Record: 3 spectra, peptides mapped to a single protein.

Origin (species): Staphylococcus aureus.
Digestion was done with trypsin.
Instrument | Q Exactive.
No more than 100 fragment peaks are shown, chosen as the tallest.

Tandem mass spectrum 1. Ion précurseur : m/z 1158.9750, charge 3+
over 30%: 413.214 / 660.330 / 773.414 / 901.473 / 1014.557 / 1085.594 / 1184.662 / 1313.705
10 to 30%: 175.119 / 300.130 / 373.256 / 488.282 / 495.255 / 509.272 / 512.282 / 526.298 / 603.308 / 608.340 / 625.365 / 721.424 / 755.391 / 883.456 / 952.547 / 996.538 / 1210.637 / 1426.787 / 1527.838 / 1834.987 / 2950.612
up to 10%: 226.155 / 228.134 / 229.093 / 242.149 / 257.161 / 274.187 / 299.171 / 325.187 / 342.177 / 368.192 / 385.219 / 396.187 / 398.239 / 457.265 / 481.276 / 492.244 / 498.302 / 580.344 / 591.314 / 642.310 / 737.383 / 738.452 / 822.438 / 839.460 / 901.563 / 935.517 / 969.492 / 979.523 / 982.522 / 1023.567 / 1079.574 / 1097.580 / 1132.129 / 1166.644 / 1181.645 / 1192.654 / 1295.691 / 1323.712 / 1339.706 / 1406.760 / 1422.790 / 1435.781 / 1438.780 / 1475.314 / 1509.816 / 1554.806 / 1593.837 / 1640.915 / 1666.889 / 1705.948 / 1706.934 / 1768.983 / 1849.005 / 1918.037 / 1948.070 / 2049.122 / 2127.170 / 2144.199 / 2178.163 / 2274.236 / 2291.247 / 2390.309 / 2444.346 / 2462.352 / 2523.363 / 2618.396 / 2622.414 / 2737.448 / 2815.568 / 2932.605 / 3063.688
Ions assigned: 175.119 [y(1)], 274.187 [y(2)], 373.256 [y(3)], 488.282 [y(4)], 603.308 [y(5)], 660.330 [y(6)], 773.414 [y(7)], 901.473 [y(8)], 1014.557 [y(9)], 1085.594 [y(10)], 1184.662 [y(11)], 1313.705 [y(12)], 1426.787 [y(13)], 1527.838 [y(14)], 1640.915 [y(15)], 1768.983 [y(16)], 2523.363 [y(23)], 2622.414 [y(24)], 2737.448 [y(25)], 1475.314 [y(27)²⁺], 228.134 [b(2)], 342.177 [b(3)], 413.214 [b(4)], 526.298 [b(5)], 625.365 [b(6)], 738.452 [b(7)], 952.547 [b(9)], 1435.781 [b(13)], 1593.837 [b(15)], 1706.934 [b(16)], 1834.987 [b(17)], 1948.070 [b(18)], 2049.122 [b(19)], 2291.247 [b(21)], 2390.309 [b(22)], 2815.568 [b(26)], 257.161 [y(2)-NH3], 883.456 [y(8)-H2O], 996.538 [y(9)-H2O], 1166.644 [y(11)-H2O], 1295.691 [y(12)-H2O], 1509.816 [y(14)-H2O], 2932.605 [y(27)-NH3], 396.187 [b(4)-NH3], 509.272 [b(5)-NH3], 608.340 [b(6)-NH3], 721.424 [b(7)-NH3], 935.517 [b(9)-NH3], 580.344 [b(11)-H2O²⁺], 2144.199 [b(20)-H2O], 2274.236 [b(21)-NH3], 2444.346 [b(23)-NH3], 385.219 [a(4)], 498.302 [a(5)], 226.155 [internal PK], 229.093 [internal NN], 242.149 [internal IQ], 299.171 [internal NAL], 300.130 [internal NNA], 398.239 [internal NALV], 457.265 [internal LTLE], 642.310 [internal PKEEGT]
Proposed peptides:
  INNALVIDVPKEEGTIQLTLEVALQLGDDVVR	very strong

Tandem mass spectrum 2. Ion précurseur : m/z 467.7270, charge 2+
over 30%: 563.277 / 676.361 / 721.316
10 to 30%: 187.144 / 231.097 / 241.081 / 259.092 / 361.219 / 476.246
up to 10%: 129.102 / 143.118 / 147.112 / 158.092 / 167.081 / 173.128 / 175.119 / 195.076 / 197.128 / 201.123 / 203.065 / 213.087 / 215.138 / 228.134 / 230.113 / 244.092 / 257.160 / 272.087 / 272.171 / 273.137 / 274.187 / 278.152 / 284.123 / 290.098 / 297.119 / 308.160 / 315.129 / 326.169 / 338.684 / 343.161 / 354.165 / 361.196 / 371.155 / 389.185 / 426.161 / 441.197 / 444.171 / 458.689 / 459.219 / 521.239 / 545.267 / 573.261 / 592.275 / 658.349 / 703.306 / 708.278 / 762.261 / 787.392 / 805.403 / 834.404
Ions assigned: 175.119 [y(1)], 274.187 [y(2)], 361.219 [y(3)], 476.246 [y(4)], 563.277 [y(5)], 676.361 [y(6)], 338.684 [y(6)²⁺], 805.403 [y(7)], 259.092 [b(2)], 158.092 [y(1)-NH3], 257.160 [y(2)-NH3], 230.113 [y(4)-NH3²⁺], 545.267 [y(5)-H2O], 273.137 [y(5)-H2O²⁺], 658.349 [y(6)-H2O], 787.392 [y(7)-H2O], 241.081 [b(2)-H2O], 354.165 [b(3)-H2O], 441.197 [b(4)-H2O], 231.097 [a(2)], 173.128 [internal IS-CO], 201.123 [internal IS], 203.065 [internal SD], 272.087 [internal SDS-H2O], 290.098 [internal SDS]
Proposed peptides:
  EEISDSVR	very strong

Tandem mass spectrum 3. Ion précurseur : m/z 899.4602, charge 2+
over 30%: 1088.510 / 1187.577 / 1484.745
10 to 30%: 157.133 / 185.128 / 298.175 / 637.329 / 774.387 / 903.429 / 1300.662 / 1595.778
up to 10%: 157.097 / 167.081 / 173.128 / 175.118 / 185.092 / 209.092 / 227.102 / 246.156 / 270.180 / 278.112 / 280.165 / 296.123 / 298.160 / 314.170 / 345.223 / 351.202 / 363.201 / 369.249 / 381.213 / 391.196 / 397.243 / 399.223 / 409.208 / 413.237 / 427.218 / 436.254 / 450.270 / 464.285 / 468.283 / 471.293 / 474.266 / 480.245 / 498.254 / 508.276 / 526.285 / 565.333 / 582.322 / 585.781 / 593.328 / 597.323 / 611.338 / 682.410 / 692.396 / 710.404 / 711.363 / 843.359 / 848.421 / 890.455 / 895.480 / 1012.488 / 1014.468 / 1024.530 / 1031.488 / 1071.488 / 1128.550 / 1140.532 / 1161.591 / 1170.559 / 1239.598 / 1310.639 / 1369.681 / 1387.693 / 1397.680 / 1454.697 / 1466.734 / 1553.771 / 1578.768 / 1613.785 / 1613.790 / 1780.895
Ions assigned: 175.118 [y(1)], 246.156 [y(2)], 345.223 [y(3)], 474.266 [y(4)], 637.329 [y(5)], 774.387 [y(6)], 903.429 [y(7)], 1031.488 [y(8)], 1088.510 [y(9)], 1187.577 [y(10)], 1300.662 [y(11)], 1387.693 [y(12)], 1484.745 [y(13)], 1613.790 [y(14)], 185.128 [b(2)], 314.170 [b(3)], 498.254 [b(5)], 611.338 [b(6)], 710.404 [b(7)], 895.480 [b(9)], 1024.530 [b(10)], 1161.591 [b(11)], 1014.468 [y(8)-NH3], 1071.488 [y(9)-NH3], 1170.559 [y(10)-NH3], 585.781 [y(10)-NH3²⁺], 1369.681 [y(12)-H2O], 1466.734 [y(13)-H2O], 1595.778 [y(14)-H2O], 480.245 [b(5)-H2O], 593.328 [b(6)-H2O], 692.396 [b(7)-H2O], 157.133 [a(2)], 682.410 [a(7)], 890.455 [p-H2O²⁺], 157.097 [internal VG], 167.081 [internal PS-H2O], 185.092 [internal PS], 209.092 [internal EP-H2O], 227.102 [internal EP], 270.180 [internal IVG], 280.165 [internal PSI-H2O], 298.175 [internal PSI], 397.243 [internal PSIV], 427.218 [internal LEPS], 582.322 [internal PSIVGQ]
Proposed peptides:
  ALEPSIVGQEHYEVAR	very strong

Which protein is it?
ATP synthase subunit beta (atpD, P63679).

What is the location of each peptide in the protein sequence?
INNALVIDVPKEEGTIQLTLEVALQLGDDVVR (26-57), EEISDSVR (104-111), ALEPSIVGQEHYEVAR (350-365).

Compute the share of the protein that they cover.
The sequence coverage is 56 of 470 residues, equal to 12%.